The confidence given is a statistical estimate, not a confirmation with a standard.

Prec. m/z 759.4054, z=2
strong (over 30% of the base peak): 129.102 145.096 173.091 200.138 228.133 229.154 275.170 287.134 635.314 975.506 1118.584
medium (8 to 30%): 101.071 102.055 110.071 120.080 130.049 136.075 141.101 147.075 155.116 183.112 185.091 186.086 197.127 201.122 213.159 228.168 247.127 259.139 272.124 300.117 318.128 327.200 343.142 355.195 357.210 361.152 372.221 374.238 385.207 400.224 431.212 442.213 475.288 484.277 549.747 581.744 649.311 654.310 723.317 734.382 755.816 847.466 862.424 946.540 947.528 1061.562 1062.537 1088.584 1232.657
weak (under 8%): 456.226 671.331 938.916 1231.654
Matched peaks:
147.075 → y1
275.170 → y2
374.238 → y3
475.288 → y4
635.314 → y5
734.382 → y6
847.466 → y7
946.540 → y8
1061.562 → y9
1118.584 → y10
173.091 → b2
287.134 → b3
671.331 → b7
130.049 → y1-NH3
357.210 → y3-NH3
654.310 → b7-NH3
145.096 → a2
259.139 → a3
183.112 → internal-TV-H2O
186.086 → internal-AN
200.138 → internal-NI-CO
201.122 → internal-TV
213.159 → internal-VI
228.133 → internal-NI
228.168 → internal-VK
272.124 → internal-GDV
343.142 → internal-VC(cam)T-H2O
361.152 → internal-VC(cam)T
385.207 → internal-IGDV
101.071 → Q immonium
Assignment: TANIGDVIVC(cam)TVKQ - confident
Mods: carbamidomethylation on C10; Formula: C64H112N18O22S; Monoisotopic mass: 1516.7919 Da; Intensity explained: 60%; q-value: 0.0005; Organism: Bacillus subtilis; Precursor neutral mass: 1516.796 Da; Specificity: one end was not made by the enzyme; Order not fixed by the main ion series: T1-A2

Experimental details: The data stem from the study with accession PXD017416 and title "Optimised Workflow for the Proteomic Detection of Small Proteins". Taxonomy: Bacillus subtilis subsp. subtilis str. 168. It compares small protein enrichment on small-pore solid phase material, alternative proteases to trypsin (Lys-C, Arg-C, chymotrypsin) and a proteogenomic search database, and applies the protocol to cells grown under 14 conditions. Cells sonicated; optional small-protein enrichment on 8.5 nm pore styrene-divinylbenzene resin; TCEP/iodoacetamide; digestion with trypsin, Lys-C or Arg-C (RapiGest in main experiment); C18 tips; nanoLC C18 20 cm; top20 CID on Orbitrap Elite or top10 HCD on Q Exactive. Sample conditions: strain: 168 trp+; material: cells (intracellular proteins); extract: Lys-C digest; method: Q Exactive, HCD. The proteins were cleaved with trypsin. Fragmentation mode: HCD.